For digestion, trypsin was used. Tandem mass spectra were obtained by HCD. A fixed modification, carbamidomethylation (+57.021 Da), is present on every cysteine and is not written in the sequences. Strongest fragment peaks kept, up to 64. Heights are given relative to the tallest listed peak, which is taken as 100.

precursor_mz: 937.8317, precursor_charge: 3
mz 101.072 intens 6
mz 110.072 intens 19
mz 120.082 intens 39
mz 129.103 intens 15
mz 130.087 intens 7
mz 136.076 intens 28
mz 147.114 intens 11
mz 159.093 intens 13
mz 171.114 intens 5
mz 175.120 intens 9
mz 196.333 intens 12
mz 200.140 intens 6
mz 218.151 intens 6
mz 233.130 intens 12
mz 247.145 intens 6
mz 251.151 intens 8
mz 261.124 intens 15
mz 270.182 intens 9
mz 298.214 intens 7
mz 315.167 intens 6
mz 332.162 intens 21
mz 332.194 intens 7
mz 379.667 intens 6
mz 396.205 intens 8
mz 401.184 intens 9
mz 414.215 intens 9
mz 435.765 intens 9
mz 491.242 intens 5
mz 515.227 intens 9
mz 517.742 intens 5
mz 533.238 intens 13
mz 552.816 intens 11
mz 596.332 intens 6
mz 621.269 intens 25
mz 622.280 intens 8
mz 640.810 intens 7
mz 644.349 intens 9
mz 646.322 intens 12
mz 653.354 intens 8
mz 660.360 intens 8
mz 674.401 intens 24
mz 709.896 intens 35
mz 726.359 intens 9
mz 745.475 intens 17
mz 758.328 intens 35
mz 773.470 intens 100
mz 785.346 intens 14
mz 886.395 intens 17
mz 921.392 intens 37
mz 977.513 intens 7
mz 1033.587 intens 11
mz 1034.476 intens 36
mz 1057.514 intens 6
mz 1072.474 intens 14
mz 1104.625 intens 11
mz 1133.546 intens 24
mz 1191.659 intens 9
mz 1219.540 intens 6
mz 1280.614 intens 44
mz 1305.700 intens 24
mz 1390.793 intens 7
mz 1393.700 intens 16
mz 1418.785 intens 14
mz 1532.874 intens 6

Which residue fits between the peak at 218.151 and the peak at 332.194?
Between the peaks lies a gap of 114.043, matching asparagine (N), for which the residue mass is 114.043.

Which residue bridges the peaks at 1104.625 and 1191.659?
The separation is 87.034, consistent with serine (S) at residue mass 87.032.

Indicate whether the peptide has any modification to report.
Negative.

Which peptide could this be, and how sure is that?
FRSGLIVPYASNLIFVLYHCENAK, 0.99

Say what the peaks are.
110.072 [Imm-H], 120.082 [Imm-F], 129.103 [y1-H2O], 130.087 [y1-NH3], 136.076 [Imm-Y], 147.114 [y1], 171.114 [GL internal], 200.140 [y2-H2O], 218.151 [y2], 233.130 [PY-CO internal], 247.145 [FV internal], 261.124 [PY internal], 315.167 [y3-NH3], 332.162 [PYA internal], 332.194 [y3], 379.667 [y6^2+], 414.215 [LYH internal], 435.765 [b8^2+], 517.742 [y8^2+], 533.238 [PYASN internal], 552.816 [b10^2+], 596.332 [b11^2+], 621.269 [y5], 640.810 [y10^2+], 644.349 [b12-H2O^2+], 646.322 [PYASNL internal], 653.354 [b12^2+], 674.401 [b6], 709.896 [b13^2+], 745.475 [a7], 758.328 [y6], 773.470 [b7], 921.392 [y7], 1033.587 [b9], 1034.476 [y8], 1104.625 [b10], 1133.546 [y9], 1191.659 [b11], 1280.614 [y10], 1305.700 [b12], 1390.793 [a13], 1393.700 [y11], 1418.785 [b13]

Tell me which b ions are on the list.
b6, b7, b8, b9, b10, b11, b12 and b13.

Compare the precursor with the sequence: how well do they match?
From the calculated m/z, 937.8265, an error of +5.5 ppm follows.

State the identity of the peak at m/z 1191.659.
The ion observed at m/z 1191.659 is b11. It represents the first 11 residues (FRSGLIVPYAS), charge 1+.